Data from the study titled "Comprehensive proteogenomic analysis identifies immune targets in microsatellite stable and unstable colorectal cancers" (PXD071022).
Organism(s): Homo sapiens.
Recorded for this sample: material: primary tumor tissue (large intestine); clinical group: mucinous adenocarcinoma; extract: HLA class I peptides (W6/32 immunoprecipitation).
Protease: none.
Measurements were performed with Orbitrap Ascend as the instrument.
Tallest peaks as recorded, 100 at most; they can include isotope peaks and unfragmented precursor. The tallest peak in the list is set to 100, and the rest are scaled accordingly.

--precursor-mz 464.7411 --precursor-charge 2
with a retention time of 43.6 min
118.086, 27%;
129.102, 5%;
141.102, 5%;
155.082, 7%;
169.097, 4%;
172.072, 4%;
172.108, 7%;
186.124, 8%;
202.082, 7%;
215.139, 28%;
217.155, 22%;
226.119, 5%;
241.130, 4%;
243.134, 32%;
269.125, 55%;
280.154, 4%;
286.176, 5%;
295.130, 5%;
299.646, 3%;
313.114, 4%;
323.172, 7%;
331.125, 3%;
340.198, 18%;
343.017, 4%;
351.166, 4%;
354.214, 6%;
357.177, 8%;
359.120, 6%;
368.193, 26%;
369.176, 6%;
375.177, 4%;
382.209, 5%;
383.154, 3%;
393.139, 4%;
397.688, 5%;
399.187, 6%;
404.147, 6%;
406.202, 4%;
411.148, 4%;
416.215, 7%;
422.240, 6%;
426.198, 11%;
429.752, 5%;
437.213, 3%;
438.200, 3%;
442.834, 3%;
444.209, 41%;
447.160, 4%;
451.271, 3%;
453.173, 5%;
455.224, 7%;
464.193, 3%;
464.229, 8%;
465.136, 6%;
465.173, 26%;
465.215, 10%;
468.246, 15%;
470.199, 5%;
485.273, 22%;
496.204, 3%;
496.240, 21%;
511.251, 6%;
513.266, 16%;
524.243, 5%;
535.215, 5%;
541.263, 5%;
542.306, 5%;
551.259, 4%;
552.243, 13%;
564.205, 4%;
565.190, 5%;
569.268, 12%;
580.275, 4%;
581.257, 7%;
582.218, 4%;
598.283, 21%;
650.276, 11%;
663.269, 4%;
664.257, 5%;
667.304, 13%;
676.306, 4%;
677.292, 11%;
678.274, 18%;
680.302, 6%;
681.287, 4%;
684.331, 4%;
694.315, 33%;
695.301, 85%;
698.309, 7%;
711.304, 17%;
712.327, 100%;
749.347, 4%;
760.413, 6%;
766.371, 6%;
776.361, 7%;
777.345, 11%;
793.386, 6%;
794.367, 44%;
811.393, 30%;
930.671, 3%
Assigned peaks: y1 118.086 | PG internal 155.082 | GN internal 172.072 | NS internal 202.082 | a2 215.139 | y2 217.155 | b2 243.134 | PGN internal 269.125 | ENS-H2O internal 313.114 | ENS internal 331.125 | b3 357.177 | PGNV internal 368.193 | a4 416.215 | b4-H2O 426.198 | b4 444.209 | y5-NH3 468.246 | y5 485.273 | a5 513.266 | b5 541.263 | b6-H2O 580.275 | b6-NH3 581.257 | b6 598.283 | a7 684.331 | b7-H2O 694.315 | b7-NH3 695.301 | b7 712.327 | b8-H2O 793.386 | b8-NH3 794.367 | b8 811.393
Matches: {"IENSPGNVV": "very high, 99%"}
Mods: none
Elemental formula: C39H65N11O15
Calculated mass: 927.4662 Da
Precursor error: +1.6 ppm
Order not shown by the fragments: I1-E2